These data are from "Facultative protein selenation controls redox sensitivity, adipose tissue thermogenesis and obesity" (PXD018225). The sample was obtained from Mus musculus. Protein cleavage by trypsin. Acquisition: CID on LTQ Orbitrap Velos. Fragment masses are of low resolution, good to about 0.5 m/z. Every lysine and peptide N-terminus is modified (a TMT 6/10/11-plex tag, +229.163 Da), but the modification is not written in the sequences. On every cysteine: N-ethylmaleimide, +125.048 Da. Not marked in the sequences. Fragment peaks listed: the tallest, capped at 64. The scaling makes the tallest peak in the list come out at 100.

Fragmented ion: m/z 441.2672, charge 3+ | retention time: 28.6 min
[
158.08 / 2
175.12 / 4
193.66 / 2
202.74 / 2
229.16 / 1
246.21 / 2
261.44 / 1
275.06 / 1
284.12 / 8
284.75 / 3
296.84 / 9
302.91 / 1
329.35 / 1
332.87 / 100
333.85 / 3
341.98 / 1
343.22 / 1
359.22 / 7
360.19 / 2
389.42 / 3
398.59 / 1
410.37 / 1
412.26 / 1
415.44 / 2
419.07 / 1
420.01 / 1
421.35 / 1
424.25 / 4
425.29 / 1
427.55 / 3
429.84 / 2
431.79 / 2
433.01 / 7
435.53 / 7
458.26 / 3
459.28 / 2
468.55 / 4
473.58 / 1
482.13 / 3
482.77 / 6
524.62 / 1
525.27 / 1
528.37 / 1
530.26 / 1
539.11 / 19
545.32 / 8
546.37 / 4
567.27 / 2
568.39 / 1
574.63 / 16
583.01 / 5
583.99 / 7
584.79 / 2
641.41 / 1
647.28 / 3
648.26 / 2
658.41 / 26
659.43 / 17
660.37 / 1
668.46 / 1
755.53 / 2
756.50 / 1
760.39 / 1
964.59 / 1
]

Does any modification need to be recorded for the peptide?
The answer is no.

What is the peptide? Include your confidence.
RYDLSVLAR 0.99

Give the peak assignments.
b3++ 332.87
y6+ 658.41
b7++ 539.11
b8++ 574.63
y5+ 545.32
b5++ 433.01
y3+ 359.22
b6++ 482.77
y1+ 175.12
y4+ 458.26
b3-NH3+ 647.28
b4++ 389.42
y3+ M+1 360.19

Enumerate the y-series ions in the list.
y1, y3, y4, y5 and y6.

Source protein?
Cation-independent mannose-6-phosphate receptor (Igf2r, Q07113), residues 478 to 486.

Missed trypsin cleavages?
Missed cleavages: 1; C-terminal to R1.